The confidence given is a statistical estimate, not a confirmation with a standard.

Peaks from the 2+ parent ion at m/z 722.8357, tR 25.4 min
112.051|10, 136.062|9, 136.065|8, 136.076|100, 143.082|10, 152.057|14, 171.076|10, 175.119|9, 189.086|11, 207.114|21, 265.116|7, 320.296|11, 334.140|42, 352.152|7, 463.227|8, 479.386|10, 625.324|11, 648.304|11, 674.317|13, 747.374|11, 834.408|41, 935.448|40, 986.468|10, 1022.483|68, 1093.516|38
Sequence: STYASTSVNANSSR
Conf.: 99%
Elemental formula: C57H93N19O25
Theoretical neutral mass: 1443.6590 Da
Intensity explained: 76%
Bond coverage: 9 of 13
Protein match: Kinesin-like protein subito (sub, Q9V877)
Protein positions: 340-353
Precursor neutral mass: 1443.657 Da
Residues the ladder does not order: S1-T2, N9-A10, N11-S13
What each peak is:
136.076,immonium Y
171.076,b2-H2O+
175.119,y1+
189.086,b2+
265.116,int. TY
334.140,b3-H2O+
352.152,b3+
463.227,y4+
648.304,y6+
747.374,y7+
834.408,y8+
935.448,y9+
1022.483,y10+
1093.516,y11+

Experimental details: Source species: Drosophila melanogaster. Protease for the digest: trypsin. Acquisition details: instrument Q Exactive, fragmentation HCD.